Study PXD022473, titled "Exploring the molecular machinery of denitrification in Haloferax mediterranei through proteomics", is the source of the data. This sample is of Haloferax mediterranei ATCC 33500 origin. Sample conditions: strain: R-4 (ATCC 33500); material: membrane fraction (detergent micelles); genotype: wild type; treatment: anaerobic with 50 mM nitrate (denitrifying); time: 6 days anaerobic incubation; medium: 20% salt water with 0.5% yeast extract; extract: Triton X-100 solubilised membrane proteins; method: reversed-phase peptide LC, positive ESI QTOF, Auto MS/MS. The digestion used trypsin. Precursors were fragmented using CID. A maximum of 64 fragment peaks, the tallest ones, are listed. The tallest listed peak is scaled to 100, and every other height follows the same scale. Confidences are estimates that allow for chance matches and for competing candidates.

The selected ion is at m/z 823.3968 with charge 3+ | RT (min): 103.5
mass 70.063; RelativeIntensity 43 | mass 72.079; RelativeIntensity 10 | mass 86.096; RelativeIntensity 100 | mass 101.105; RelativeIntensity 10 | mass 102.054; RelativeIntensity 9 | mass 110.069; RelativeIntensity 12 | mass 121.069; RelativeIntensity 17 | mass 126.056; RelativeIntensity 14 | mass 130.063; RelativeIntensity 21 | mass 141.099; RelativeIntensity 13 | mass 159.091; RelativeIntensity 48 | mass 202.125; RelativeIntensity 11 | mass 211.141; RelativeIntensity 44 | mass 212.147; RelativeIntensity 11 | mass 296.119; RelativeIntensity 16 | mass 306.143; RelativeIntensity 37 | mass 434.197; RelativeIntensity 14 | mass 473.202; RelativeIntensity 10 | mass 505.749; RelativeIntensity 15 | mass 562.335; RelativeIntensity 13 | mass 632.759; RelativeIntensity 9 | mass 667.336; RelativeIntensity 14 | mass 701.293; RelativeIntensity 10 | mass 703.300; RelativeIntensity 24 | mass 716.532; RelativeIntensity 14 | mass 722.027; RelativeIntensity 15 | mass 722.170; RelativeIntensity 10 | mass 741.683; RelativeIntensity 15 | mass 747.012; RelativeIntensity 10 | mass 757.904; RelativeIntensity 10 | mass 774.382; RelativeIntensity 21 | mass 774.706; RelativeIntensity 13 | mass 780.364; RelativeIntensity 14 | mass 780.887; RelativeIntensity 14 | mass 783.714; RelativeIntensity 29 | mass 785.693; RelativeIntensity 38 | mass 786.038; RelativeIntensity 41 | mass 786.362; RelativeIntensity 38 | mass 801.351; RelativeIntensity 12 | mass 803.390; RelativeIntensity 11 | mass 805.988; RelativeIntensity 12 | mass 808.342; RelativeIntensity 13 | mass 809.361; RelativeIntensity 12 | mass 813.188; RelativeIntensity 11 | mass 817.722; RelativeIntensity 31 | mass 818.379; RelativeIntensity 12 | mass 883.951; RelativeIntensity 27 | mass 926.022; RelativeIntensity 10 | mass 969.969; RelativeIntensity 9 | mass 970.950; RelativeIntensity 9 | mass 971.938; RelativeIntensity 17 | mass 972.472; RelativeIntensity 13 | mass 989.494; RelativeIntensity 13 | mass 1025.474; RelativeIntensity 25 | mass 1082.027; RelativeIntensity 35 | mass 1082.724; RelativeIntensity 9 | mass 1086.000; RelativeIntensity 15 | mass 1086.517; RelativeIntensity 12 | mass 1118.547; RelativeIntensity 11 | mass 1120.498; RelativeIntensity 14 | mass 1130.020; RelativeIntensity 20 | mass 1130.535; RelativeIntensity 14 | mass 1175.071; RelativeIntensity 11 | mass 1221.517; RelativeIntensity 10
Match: LPSEVLDLVRDEFHDPDGQWT
Estimated probability: 0.85
Modifications: none
Elemental formula: C110H162N28O37
Calculated mass: 2467.1656 Da
Mass error: +1.2 ppm
Intensity explained: 45%
Protein match: ABC-type iron(III) transport system,substrate-binding protein (sfuA, I3R5I9)
Taxon: Haloferax mediterranei
Observed mass: 2467.169 Da
Residues whose order the peaks leave open: E4-V5, L6-L8, V9-D15, P16-D17
Fragment matches:
mass 70.063; RelativeIntensity 43; label immonium P | mass 72.079; RelativeIntensity 10; label immonium V | mass 86.096; RelativeIntensity 100; label immonium L/I | mass 101.105; RelativeIntensity 10; label n/a | mass 102.054; RelativeIntensity 9; label y1-H2O | mass 110.069; RelativeIntensity 12; label immonium H | mass 121.069; RelativeIntensity 17; label n/a | mass 126.056; RelativeIntensity 14; label n/a | mass 130.063; RelativeIntensity 21; label n/a | mass 141.099; RelativeIntensity 13; label n/a | mass 159.091; RelativeIntensity 48; label immonium W | mass 202.125; RelativeIntensity 11; label n/a | mass 211.141; RelativeIntensity 44; label b2 | mass 212.147; RelativeIntensity 11; label b2 isotope | mass 296.119; RelativeIntensity 16; label n/a | mass 306.143; RelativeIntensity 37; label y2 | mass 434.197; RelativeIntensity 14; label y3 | mass 473.202; RelativeIntensity 10; label n/a | mass 505.749; RelativeIntensity 15; label n/a | mass 562.335; RelativeIntensity 13; label n/a | mass 632.759; RelativeIntensity 9; label n/a | mass 667.336; RelativeIntensity 14; label n/a | mass 701.293; RelativeIntensity 10; label n/a | mass 703.300; RelativeIntensity 24; label y6 | mass 716.532; RelativeIntensity 14; label n/a | mass 722.027; RelativeIntensity 15; label n/a | mass 722.170; RelativeIntensity 10; label n/a | mass 741.683; RelativeIntensity 15; label n/a | mass 747.012; RelativeIntensity 10; label n/a | mass 757.904; RelativeIntensity 10; label n/a | mass 774.382; RelativeIntensity 21; label n/a | mass 774.706; RelativeIntensity 13; label n/a | mass 780.364; RelativeIntensity 14; label n/a | mass 780.887; RelativeIntensity 14; label n/a | mass 783.714; RelativeIntensity 29; label n/a | mass 785.693; RelativeIntensity 38; label y20+++ | mass 786.038; RelativeIntensity 41; label n/a | mass 786.362; RelativeIntensity 38; label n/a | mass 801.351; RelativeIntensity 12; label y13++ | mass 803.390; RelativeIntensity 11; label n/a | mass 805.988; RelativeIntensity 12; label n/a | mass 808.342; RelativeIntensity 13; label n/a | mass 809.361; RelativeIntensity 12; label n/a | mass 813.188; RelativeIntensity 11; label n/a | mass 817.722; RelativeIntensity 31; label precursor-NH3+++ | mass 818.379; RelativeIntensity 12; label n/a | mass 883.951; RelativeIntensity 27; label n/a | mass 926.022; RelativeIntensity 10; label n/a | mass 969.969; RelativeIntensity 9; label n/a | mass 970.950; RelativeIntensity 9; label n/a | mass 971.938; RelativeIntensity 17; label y16++ | mass 972.472; RelativeIntensity 13; label n/a | mass 989.494; RelativeIntensity 13; label b17++ | mass 1025.474; RelativeIntensity 25; label n/a | mass 1082.027; RelativeIntensity 35; label b19++ | mass 1082.724; RelativeIntensity 9; label n/a | mass 1086.000; RelativeIntensity 15; label y18++ | mass 1086.517; RelativeIntensity 12; label n/a | mass 1118.547; RelativeIntensity 11; label n/a | mass 1120.498; RelativeIntensity 14; label y19-H2O++ | mass 1130.020; RelativeIntensity 20; label n/a | mass 1130.535; RelativeIntensity 14; label n/a | mass 1175.071; RelativeIntensity 11; label b20++ | mass 1221.517; RelativeIntensity 10; label n/a